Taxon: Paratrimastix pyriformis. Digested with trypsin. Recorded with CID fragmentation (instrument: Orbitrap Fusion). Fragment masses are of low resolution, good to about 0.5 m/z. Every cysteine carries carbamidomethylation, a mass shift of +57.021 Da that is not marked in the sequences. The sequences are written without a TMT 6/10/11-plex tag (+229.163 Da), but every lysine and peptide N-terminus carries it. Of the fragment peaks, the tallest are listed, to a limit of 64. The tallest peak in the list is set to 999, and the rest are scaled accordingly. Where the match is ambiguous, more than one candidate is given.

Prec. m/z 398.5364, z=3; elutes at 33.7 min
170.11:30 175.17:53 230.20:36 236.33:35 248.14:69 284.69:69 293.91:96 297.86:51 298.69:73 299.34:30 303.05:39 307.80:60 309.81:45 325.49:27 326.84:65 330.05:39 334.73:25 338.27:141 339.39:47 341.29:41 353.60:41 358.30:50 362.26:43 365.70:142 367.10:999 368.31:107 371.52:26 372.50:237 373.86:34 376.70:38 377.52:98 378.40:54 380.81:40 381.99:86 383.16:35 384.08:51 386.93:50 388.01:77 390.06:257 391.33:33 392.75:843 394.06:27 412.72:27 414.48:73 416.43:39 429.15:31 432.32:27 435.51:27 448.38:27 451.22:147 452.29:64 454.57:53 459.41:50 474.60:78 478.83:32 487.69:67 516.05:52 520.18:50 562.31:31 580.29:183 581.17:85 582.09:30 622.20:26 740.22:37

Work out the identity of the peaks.
175.17 = y1, 338.27 = y2, 367.10 = b1, 372.50 = b4²⁺, 392.75 = p-H2O³⁺, 451.22 = y3, 580.29 = y4, 581.17 = y4 iso1, 740.22 = y5

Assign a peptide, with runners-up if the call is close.
HSCELYR
Confidence: 0.99
Lower-ranked matches: none

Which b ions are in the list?
b1 and b4.